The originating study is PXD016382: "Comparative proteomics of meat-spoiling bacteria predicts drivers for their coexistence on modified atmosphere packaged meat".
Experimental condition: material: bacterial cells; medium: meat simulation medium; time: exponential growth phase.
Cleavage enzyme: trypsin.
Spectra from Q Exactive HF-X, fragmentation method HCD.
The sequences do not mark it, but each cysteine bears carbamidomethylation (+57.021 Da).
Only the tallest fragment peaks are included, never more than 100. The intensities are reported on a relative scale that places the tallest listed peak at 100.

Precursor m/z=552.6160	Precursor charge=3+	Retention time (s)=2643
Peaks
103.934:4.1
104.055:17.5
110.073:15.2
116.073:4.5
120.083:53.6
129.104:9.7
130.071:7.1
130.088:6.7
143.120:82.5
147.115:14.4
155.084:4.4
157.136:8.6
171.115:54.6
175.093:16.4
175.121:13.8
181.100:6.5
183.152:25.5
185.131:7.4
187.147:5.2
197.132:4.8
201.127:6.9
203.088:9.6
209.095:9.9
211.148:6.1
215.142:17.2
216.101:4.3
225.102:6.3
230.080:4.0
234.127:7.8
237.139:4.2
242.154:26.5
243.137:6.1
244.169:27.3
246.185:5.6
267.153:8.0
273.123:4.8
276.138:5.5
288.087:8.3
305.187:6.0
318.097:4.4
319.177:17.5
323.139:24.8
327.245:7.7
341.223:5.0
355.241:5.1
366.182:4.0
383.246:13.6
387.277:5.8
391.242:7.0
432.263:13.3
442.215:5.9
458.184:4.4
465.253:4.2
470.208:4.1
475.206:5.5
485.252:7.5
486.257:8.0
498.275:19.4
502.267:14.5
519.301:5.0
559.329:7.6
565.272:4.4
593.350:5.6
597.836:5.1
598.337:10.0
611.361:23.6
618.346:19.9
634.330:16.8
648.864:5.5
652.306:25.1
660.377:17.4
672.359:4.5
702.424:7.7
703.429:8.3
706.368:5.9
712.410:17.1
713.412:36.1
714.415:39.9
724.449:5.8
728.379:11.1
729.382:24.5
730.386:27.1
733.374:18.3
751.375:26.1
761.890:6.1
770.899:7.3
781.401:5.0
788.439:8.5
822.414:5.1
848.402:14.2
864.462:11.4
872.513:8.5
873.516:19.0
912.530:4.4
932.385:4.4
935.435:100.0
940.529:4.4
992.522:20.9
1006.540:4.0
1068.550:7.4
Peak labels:
- 104.06: imm(M)
- 110.07: imm(H)
- 129.10: y1-H2O
- 130.09: y1-NH3
- 147.12: y1
- 175.09: a2
- 203.09: b2
- 246.19: y2
- 383.25: y3
- 475.21: b5
- 485.25: y13+++
- 498.28: y4
- 611.36: y5
- 724.45: y6
- 932.39: b9
- 1068.55: y9
Candidate: MAGNTLDNDILN[Deamidated]HVK (90%)
Modified residues: deamidation on N12
Chemical formula: C69H114N20O25S
Error: +16.7 ppm
Bond coverage: 9 of 14
From protein: Cell shape-determining protein MreB (mbl, A0A1D2JY36)
Residues: 176-190
Species: Brochothrix thermosphacta
Observed mass: 1654.826 Da
Order not fixed by the main ion series: M1-A2, G3-T5, D7-D9